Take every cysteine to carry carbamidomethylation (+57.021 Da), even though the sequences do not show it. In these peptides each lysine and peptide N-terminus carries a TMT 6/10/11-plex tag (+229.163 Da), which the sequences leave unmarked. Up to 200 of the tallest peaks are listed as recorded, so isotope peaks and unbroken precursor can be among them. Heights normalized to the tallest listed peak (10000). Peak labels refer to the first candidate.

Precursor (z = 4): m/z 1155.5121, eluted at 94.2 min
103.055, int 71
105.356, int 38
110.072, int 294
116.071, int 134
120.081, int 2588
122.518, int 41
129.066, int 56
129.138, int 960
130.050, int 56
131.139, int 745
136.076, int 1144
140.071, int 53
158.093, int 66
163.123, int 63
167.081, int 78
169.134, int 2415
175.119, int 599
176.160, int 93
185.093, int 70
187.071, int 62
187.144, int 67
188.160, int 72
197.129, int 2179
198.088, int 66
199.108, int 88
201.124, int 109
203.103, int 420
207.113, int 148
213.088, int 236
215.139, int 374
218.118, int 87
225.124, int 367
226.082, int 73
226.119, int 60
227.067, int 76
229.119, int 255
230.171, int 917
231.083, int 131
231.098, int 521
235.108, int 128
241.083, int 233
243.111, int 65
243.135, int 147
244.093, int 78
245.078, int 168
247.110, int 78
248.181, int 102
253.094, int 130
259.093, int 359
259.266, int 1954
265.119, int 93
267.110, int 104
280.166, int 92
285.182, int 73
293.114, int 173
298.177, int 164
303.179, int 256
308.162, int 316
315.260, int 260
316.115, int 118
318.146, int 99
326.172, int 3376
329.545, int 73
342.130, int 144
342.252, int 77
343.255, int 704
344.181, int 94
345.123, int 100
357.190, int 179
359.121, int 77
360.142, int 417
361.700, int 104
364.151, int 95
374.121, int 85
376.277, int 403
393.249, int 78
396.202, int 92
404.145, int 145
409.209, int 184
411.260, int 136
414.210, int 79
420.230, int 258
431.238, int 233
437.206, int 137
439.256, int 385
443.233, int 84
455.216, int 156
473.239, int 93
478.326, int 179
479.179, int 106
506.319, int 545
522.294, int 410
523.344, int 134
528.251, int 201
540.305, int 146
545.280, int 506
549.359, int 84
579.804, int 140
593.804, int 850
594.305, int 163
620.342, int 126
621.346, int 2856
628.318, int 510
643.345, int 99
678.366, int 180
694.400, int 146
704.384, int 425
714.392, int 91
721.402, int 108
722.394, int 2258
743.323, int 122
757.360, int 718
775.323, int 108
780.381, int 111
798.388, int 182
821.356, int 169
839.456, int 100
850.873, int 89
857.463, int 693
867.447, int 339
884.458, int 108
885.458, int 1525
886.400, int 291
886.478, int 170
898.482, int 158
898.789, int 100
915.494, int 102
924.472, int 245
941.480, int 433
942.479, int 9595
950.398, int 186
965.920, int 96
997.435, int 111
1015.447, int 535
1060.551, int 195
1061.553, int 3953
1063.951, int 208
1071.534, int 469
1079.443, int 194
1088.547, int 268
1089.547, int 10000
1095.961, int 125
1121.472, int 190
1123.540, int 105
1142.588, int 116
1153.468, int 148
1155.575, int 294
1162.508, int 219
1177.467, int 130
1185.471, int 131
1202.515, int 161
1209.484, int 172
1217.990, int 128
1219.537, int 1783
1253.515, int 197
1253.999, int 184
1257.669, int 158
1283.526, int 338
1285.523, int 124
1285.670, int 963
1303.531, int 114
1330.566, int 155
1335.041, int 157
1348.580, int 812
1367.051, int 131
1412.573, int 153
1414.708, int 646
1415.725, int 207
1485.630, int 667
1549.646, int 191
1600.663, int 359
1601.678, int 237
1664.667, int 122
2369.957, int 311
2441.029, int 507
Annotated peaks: b7 1089.547; b6 942.479; a7 1061.553; internal PVE 326.172; b3 621.346; F immonium 120.081; internal PV-CO 169.134; b4 722.394; internal PV 197.129; y10-CH4SO 1219.537; b5 885.458; Y immonium 136.076; b9 1285.670; reporter 129.138; intact tag 230.171; y11-CH4SO 1348.580; reporter 131.139; y6-CH4SO 757.360; b1 343.255; a5 857.463; y12-CH4SO 1485.630; b10 1414.708; y1 175.119; b2 506.319; y8-CH4SO 1015.447; internal TE 231.098; y5-CH4SO 628.318; y4 545.280; b7-H2O 1071.534; b4-H2O 704.384; internal TE-CO 203.103; internal TEE 360.142; internal PVEL 439.256; internal LT 215.139; internal EL-H2O 225.124; y13-CH4SO 1600.663; internal EE 259.093; b5-H2O 867.447; y10 1283.526; internal PVE-H2O 308.162; y19 2369.957; H immonium 110.072; y7-CH4SO 886.400; a1 315.260; y2 303.179; internal VE 229.119; b6-H2O 924.472; y13-CH4SO M+1 1601.678; internal TE-H2O 213.088; internal EE-H2O 241.083; y3 431.238; y9-CH4SO 1162.508; y4-NH3 528.251; y21-CH4SO(2+) 1253.515; y8 1079.443; y12 1549.646; y7 950.398; a2 478.326; internal EY 293.114; y9-NH3 1209.484; y6 821.356; internal ED 245.078; a9 1257.669; y22-CH4SO(2+) 1335.041; y11 1412.573; internal YA-CO 207.113; y19-CH4SO(2+) 1153.468; internal EL 243.135; a4 694.400; internal PVELT 540.305; internal TEE-H2O 342.130; y19(2+) 1185.471; y22(2+) 1367.051; internal DH 253.094; internal YA 235.108; y21(2+) 1285.523; y12-CH4SO(2+) 743.323; y13 1664.667; internal AED 316.115; internal TV 201.124; y12(2+) 775.323; internal YAED 479.179; internal HE 267.110; internal EYA 364.151; internal ELT 344.181; internal TY 265.119; internal FPVE 473.239; internal EDE 374.121; y3-NH3 414.210; internal EN 244.093; internal TY-H2O 247.110; internal DEN 359.121; internal ED-H2O 227.067; internal EN-H2O 226.082; internal LT-CO 187.144; y1-NH3 158.093; internal NQ 243.111; internal EG 187.071
Likeliest peptide: LYDTYGFPVELTEEYAEDENM(ox)TVDHEGFEEEM(ox)NQQR
Confidence: 90%
PTMs: oxidation on M21 and oxidation on M32 | Monoisotopic mass: 4617.9791 Da | Precursor error: +8.7 ppm | Explained intensity: 84% | Backbone bonds with an ion: 23 of 35 | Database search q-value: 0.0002 | Protein match: Alanine--tRNA ligase (alaS, O34526)

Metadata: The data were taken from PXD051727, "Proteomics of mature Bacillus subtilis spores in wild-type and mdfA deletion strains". In terms of species, the sample is from Bacillus subtilis PY79. Experimental condition: strain: PY79; material: mature spores; extract: high pH reversed-phase peptide fraction; fraction: 2. Cleaved with trypsin. The instrument used was Orbitrap Fusion.